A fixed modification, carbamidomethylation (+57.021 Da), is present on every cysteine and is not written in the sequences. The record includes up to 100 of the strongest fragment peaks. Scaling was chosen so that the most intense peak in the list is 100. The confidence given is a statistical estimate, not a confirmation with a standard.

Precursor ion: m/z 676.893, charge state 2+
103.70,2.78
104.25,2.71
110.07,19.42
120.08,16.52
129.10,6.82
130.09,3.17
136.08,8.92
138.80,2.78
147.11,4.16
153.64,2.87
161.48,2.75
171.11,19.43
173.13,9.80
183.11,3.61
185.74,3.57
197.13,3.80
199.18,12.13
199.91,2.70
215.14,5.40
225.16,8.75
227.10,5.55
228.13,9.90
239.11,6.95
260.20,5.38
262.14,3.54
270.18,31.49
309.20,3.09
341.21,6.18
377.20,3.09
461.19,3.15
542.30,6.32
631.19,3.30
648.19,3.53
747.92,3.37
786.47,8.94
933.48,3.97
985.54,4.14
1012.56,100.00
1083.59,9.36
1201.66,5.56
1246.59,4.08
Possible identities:
* IGVAPEINLGELK (prob. 99%)
Modified residues: none
Elemental formula: C61H105N15O19
Monoisotopic mass: 1351.7711 Da
Share of listed intensity explained: 58%
Protein: Aspartyl protease (Fjoh_4024, A5FCP0)
Residues: 218-230
Precursor neutral mass: 1351.771 Da
Residues whose order the peaks leave open: I1-G2, P5-E6, I7-E11
Explained peaks:
ion	m/z
y1	147.11
y2	260.20
y7	786.47
y9	1012.56
y10	1083.59
y10++	542.30
b2	171.11
b3	270.18
b4	341.21
y1-H2O	129.10
y1-NH3	130.09
PE internal	227.10
IN internal	228.13

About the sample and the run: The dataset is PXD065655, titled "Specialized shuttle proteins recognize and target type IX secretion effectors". Taxon: Flavobacterium johnsoniae. Sample details: strain: CJ1827 (streptomycin-resistant derivative of ATCC 17061); material: cell lysate; medium: Casitone Yeast Extract (CYE); extract: anti-GFP co-immunoprecipitation after DSSO cross-linking. Proteins were cut into peptides with trypsin. Source instrument: Q Exactive Plus. Fragments with a clear isotope pattern were recalculated as singly charged ions.